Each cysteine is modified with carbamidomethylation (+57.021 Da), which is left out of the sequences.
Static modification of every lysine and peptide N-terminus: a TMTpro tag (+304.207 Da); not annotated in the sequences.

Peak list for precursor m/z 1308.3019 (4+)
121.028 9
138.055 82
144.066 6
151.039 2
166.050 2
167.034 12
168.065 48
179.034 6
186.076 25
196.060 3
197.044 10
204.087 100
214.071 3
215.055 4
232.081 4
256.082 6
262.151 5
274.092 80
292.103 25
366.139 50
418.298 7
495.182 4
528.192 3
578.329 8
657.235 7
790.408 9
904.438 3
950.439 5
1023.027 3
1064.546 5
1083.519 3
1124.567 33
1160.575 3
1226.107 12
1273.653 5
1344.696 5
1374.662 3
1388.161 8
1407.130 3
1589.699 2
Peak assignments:
- 262.15: y_2 +SR
- 418.30: b_1 +L
- 578.33: b_2 +C
- 790.41: b_4 +PD
- 950.44: b_5 +C
- 1160.58: b_7 +PL
- 1273.65: b_8 +L
- 1344.70: b_9 +A
- 138.06: HexNAc fragment oxonium
- 144.07: HexNAc fragment oxonium
- 168.07: HexNAc-2H2O oxonium
- 186.08: HexNAc-H2O oxonium
- 204.09: HexNAc oxonium
- 274.09: NeuAc-H2O oxonium
- 292.10: NeuAc oxonium
- 366.14: HexHexNAc oxonium
- 528.19: Hex2HexNAc oxonium
- 657.24: HexHexNAcNeuAc oxonium
- 1023.03: Y0++
- 1124.57: Y1++
- 1226.11: Y2++
- 1388.16: Y4++
Putative peptide: LCPDCPLLAPLN[Glycan:HexNAc5Hex8NeuAc3]DSR (prob. 0.90)
Calculated mass: 5229.1463 Da | Mass error: +6.1 ppm | Bond coverage: 8 of 14 | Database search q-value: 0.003 | Neutral mass: 5229.178 Da | Residues the ladder does not order: P3-D4, P6-L7, P10-D13, S14-R15

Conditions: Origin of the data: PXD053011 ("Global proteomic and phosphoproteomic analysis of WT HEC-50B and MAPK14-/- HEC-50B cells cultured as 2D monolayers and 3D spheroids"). This sample is of Homo sapiens origin. Sample conditions: strain: HEC-50B; material: cells; time: 12 days culture; extract: phosphopeptides (Fe-NTA enrichment); mixed conditions: wild type and MAPK14 knockout, 2D monolayer and 3D spheroid; fraction: 4. Proteins were digested with trypsin. Which instrument and fragmentation? Orbitrap Exploris 480 and HCD.